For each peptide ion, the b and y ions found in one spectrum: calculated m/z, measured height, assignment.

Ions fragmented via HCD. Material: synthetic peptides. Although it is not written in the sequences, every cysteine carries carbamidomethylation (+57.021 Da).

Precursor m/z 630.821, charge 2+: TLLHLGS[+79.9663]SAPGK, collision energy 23
147.113 130 y1
215.139 170 b2
301.187 330 y3
328.223 90 b3
372.224 140 y4
465.282 210 b4
467.213 280 y9(2+)
523.755 999 y10(2+)
578.366 270 b5
580.297 80 y11(2+)
683.276 310 y7
796.360 200 y8
933.419 180 y9
960.455 90 b9
1046.503 140 y10
1114.529 90 b11

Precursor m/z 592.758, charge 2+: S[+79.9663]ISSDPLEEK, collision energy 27
147.113 270 y1
276.155 310 y2
281.090 170 b2
368.122 50 b3
615.335 839 y5
730.362 200 y6
817.394 300 y7
904.426 999 y8

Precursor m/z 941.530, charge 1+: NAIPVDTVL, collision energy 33
186.087 739 b2
231.170 140 y2
299.171 999 b3
332.218 20 y3
396.224 80 b4
447.245 40 y4
643.366 799 y6
711.367 40 b7
756.450 50 y7
810.436 20 b8